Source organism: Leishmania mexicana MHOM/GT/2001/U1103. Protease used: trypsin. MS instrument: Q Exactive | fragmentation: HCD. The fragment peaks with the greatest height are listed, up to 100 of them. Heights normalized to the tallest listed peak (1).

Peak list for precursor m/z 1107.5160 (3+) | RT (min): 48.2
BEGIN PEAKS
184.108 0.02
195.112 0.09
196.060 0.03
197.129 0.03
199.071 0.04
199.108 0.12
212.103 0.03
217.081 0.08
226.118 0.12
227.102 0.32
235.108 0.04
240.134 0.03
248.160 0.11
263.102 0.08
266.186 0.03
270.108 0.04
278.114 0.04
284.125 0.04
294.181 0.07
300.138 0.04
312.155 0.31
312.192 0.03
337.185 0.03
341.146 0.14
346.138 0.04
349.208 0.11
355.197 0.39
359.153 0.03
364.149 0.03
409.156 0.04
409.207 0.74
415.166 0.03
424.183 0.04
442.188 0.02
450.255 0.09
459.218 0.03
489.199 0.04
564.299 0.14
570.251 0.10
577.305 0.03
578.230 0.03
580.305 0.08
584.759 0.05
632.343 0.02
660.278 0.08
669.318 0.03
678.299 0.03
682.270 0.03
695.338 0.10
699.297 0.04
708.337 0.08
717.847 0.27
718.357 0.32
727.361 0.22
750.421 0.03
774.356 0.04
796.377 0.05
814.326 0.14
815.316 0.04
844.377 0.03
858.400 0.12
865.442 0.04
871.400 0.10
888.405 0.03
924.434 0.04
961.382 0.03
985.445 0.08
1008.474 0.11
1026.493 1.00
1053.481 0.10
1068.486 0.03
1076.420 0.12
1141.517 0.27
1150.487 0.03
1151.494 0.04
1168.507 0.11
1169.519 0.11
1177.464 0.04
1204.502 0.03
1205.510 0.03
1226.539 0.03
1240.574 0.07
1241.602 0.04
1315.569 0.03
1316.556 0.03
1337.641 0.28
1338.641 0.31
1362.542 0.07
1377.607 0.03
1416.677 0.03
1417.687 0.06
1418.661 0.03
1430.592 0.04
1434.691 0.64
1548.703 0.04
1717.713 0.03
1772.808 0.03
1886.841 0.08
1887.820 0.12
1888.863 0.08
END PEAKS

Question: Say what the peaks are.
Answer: {"y2+ +TK": 248.160, "y3+ +T": 349.208, "y4+ +T": 450.255, "y5+ +N": 564.299, "y6+ +Y": 727.361, "y7+ +M": 858.400, "y9+ +PA": 1026.493, "y10+ +D": 1141.517, "y11+ +V": 1240.574, "y12+ +P": 1337.641, "y12++": 669.318, "y13+ +P": 1434.691, "y13++": 717.847, "b7+": 750.421, "b8+ +D": 865.442, "b16+": 1772.808, "b17+ +N": 1886.841, "y9-H2O+": 1008.474, "y13-H2O+": 1416.677, "y21-NH3++": 1169.519, "internal NP-CO": 184.108, "internal PP": 195.112, "internal PV": 197.129, "internal DT-H2O": 199.071, "internal PE-CO": 199.108, "internal NP": 212.103, "internal DT": 217.081, "internal PQ": 226.118, "internal PE": 227.102, "internal DF-CO": 235.108, "internal DF": 263.102, "internal YN": 278.114, "internal DPA": 284.125, "internal PPV": 294.181, "internal PAM": 300.138, "internal PVD": 312.155, "internal PEK-H2O": 337.185, "internal PQD": 341.146, "internal FDT-H2O": 346.138, "internal PEK": 355.197, "internal TQE": 359.153, "internal FDT": 364.149, "internal MYN": 409.156, "internal PPVD": 409.207, "internal DPAM": 415.166, "internal PQDTQ": 570.251, "internal PEKPQ": 580.305, "internal PEKPQD": 695.338, "internal PQDTQE": 699.297, "y12+ 13C": 1338.641}

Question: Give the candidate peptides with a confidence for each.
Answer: GLPEKPQDTQEDFDTANPPVDPAMYNTTTK, almost certain

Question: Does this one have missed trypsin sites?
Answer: None present.

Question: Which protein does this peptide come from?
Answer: Microtubule-associated protein (LMXM_05_0380, E9AKE4), residues 32 to 61.

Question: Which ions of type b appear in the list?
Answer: b7, b8, b16 and b17.